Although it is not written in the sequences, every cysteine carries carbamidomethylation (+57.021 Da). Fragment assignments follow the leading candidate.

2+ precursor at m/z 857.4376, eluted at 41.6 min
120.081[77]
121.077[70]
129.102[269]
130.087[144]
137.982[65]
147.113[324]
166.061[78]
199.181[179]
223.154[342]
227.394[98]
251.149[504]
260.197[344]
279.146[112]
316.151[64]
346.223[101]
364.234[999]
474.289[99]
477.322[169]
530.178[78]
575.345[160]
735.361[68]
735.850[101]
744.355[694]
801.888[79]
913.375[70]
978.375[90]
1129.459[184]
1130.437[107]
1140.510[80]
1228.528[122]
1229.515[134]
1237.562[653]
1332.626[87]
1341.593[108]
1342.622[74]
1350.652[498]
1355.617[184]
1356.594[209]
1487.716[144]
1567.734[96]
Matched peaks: 364.234 = b3 | 744.355 = y13^2+ | 1237.562 = y11 | 251.149 = int. IH | 1350.652 = y12 | 260.197 = y2 | 223.154 = int. IH-CO | 147.113 = y1 | 129.102 = y1-H2O | 1355.617 = b12 | 199.181 = a2 | 477.322 = b4 | 575.345 = y5 | 1487.716 = y13 | 130.087 = y1-NH3 | 735.850 = y13-NH3^2+ | 346.223 = b3-H2O | 474.289 = y4 | 1567.734 = b14 | 1332.626 = y12-H2O | 120.081 = immonium F | 735.361 = y13-H2O^2+ | 316.151 = int. TDV
What it could be:
* IIHLT[-18.0106]DDSFDTDVLK	long shot
* IIHLTDDS[-18.0106]FDTDVLK	long shot
* IIHLTDDSFD[-18.0106]TDVLK	long shot
* IIHLTD[-18.0106]DSFDTDVLK	long shot
Neutral mass: 1712.861 Da

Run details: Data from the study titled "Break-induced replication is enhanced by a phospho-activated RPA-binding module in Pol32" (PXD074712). Organisms in this study: Escherichia coli and Saccharomyces cerevisiae. For digestion, trypsin was used. Instrument: Orbitrap Exploris 480; fragmentation: HCD.